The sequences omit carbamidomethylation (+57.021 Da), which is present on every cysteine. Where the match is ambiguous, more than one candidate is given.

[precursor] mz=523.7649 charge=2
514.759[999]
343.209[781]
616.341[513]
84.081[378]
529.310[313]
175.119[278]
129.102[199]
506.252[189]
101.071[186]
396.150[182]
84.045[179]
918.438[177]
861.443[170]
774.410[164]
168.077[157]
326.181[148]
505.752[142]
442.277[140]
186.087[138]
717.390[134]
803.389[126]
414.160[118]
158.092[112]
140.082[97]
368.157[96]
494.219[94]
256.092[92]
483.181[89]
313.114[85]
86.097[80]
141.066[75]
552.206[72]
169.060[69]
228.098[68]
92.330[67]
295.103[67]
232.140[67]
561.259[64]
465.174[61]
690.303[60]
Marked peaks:
y1 +R	175.119
y3 +PA	343.209
y4 +V	442.277
y5 +S	529.310
y6 +S	616.341
y7 +T	717.390
y8 +G	774.410
y9 +S	861.443
b2 +QG	186.087
y3-NH3	326.181
b2-H2O	168.077
b2-NH3	169.060
b3-NH3	256.092
b4-NH3	313.114
b5-NH3	414.160
a1	101.071
a2	158.092
prec-H2O²⁺	514.759
immonium Q-NH3	84.045
Call: QGSGTSSVPAR
Estimated probability: 99%
Mods: none | Chemical formula: C41H71N15O17 | Calculated monoisotopic mass: 1045.5152 Da | Intensity explained: 66% | Cleavages seen: 8 of 10 | Protein: Solute carrier organic anion transporter family member 2A1 (Slco2a1, Q9EPT5) | Measured neutral mass: 1045.515 Da

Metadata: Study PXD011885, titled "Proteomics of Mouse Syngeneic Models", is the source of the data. Species sampled: Mus musculus. Experimental condition: strain: 4T1; tumor type: breast cancer; extract: membrane-enriched fraction. Proteins were digested with trypsin. Instrument: Q Exactive, HCD.